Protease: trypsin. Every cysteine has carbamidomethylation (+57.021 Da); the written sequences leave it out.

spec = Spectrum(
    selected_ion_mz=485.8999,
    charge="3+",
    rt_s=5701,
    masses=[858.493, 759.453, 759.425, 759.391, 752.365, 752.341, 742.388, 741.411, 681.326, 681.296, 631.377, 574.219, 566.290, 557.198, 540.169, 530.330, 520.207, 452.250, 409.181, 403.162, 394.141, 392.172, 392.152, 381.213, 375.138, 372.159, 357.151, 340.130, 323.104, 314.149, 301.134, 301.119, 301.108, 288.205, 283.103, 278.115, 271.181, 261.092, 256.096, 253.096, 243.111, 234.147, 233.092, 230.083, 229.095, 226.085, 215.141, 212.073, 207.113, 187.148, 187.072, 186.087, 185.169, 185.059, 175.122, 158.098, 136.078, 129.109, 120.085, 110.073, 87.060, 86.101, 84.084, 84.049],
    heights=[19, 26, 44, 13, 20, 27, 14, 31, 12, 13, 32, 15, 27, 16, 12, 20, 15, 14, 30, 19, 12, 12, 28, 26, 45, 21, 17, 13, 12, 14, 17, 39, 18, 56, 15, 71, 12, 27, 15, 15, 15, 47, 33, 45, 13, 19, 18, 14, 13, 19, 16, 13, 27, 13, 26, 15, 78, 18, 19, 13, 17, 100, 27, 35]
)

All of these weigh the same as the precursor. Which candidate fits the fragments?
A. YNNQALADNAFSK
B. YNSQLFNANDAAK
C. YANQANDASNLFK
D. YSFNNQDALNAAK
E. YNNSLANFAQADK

Answer A: YNNQALADNAFSK. Looking at matched b and y ions, we get 9 for A, 1 for B, 0 for C, 0 for D and 2 for E.

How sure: 99%
Interpreted peaks: 136.078 -> imm. Y, 234.147 -> y2, 278.115 -> b2, 357.151 -> internal NNQ, 381.213 -> y3, 392.152 -> b3, 452.250 -> y4, 520.207 -> b4, 566.290 -> y5, 574.219 -> b5-NH3, 681.326 -> y6, 752.365 -> y7